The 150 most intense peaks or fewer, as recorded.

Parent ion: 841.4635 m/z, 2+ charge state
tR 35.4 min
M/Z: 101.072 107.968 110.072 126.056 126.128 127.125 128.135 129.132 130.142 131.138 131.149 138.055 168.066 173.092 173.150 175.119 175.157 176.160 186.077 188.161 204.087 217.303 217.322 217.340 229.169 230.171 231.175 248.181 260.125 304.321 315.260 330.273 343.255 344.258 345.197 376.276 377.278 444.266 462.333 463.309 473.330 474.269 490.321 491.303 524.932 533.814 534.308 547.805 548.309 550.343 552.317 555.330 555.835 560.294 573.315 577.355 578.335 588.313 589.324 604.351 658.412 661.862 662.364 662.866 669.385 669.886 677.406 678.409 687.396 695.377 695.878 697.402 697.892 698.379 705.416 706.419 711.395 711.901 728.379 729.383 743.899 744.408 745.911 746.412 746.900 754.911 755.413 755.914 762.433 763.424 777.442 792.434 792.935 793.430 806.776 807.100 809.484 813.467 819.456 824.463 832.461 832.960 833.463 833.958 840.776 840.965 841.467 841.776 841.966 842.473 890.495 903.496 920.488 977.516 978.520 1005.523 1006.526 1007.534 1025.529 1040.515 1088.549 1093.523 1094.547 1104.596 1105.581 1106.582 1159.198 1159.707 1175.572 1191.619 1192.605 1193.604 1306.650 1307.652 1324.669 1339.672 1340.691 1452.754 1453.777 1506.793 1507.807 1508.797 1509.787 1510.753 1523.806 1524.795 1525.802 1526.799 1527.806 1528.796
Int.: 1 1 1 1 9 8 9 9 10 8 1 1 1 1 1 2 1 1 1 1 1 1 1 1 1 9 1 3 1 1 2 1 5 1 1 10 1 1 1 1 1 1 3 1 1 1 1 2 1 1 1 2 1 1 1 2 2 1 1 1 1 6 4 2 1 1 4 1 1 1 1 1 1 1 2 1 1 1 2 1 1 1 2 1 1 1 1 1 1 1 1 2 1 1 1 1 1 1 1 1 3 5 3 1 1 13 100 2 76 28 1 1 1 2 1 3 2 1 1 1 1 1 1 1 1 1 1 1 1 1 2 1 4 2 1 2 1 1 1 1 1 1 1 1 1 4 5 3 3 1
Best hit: [TMT6plex]-LFSQGQDVSDK[TMT6plex] [confident, 99%]
Modifications: a TMT 6/10/11-plex tag on the N-terminus and a TMT 6/10/11-plex tag on K11 | Molecular formula: C68[13C]8H122N16[15N]2O24 | Precursor mass error: +2.1 ppm | Intensity explained: 75% | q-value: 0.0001 | Observed mass: 1680.912 Da | Residues the ladder does not order: none
Interpreted peaks:
ion	m/z
Q immonium	101.072
reporter	126.128
reporter	127.125
reporter	128.135
reporter	129.132
reporter	130.142
reporter	131.138
reporter	131.149
tag ion	230.171
tag ion M+1	231.175
a1	315.260
b1	343.255
b1 M+1	344.258
y1	376.276
y1 M+1	377.278
a2	462.333
b2	490.321
y2	491.303
b3	577.355
y3	578.335
y4	677.406
y4 M+1	678.409
b4-18	687.396
b4	705.416
b4 M+1	706.419
b5	762.433
y5	792.434
y5 M+1	793.430
precursor-18^2	832.461
precursor-17^2	832.960
precursor-17^2 M+1	833.463
precursor-17^2 M+2	833.958
precursor^2	841.467
precursor^2 M+1	841.966
precursor^2 M+2	842.473
b6	890.495
y6	920.488
y7	977.516
y7 M+1	978.520
b7	1005.523
b7 M+1	1006.526
b7 M+2	1007.534
y8-17	1088.549
b8	1104.596
y8	1105.581
y8 M+1	1106.582
y9-17	1175.572
b9	1191.619
y9	1192.605
y9 M+1	1193.604
b10	1306.650
b10 M+1	1307.652
y10	1339.672

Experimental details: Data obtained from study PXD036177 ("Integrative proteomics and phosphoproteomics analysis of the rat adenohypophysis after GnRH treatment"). The material is from Rattus norvegicus. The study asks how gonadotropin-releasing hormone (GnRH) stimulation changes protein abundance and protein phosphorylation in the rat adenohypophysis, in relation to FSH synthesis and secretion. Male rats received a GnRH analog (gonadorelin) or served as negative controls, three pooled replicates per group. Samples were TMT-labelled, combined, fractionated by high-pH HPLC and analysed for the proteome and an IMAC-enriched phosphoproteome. Experimental condition: material: adenohypophysis; multiplexed conditions: negative control and GnRH (gonadorelin) treated. The proteins were cleaved with trypsin. Run on Q Exactive HF, fragmented with HCD.